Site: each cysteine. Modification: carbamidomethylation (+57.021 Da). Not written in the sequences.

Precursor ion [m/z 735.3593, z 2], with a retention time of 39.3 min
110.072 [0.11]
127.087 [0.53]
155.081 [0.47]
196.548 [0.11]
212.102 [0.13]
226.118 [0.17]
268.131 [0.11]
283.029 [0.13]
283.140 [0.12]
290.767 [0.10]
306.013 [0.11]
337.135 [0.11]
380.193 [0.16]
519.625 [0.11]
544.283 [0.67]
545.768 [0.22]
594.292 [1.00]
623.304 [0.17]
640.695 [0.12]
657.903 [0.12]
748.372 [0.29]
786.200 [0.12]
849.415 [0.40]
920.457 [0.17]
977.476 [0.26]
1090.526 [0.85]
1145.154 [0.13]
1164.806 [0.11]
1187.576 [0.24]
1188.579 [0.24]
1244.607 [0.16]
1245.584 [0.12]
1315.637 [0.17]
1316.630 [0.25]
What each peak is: 127.09 (a2); 155.08 (b2); 380.19 (b4); 545.77 (y9^2); 849.42 (b8-18); 1090.53 (y9); 1315.64 (y11); 1316.63 (y11 M+1)
Peptide: GPPQKTEEEPTEK [uncertain, 55%]

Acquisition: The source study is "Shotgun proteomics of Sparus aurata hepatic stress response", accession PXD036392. Organism(s): Sparus aurata. The sample: material: liver; trial: hypoxia; time: 48 h. The protein sample was treated with trypsin for digestion. Acquired on Q Exactive.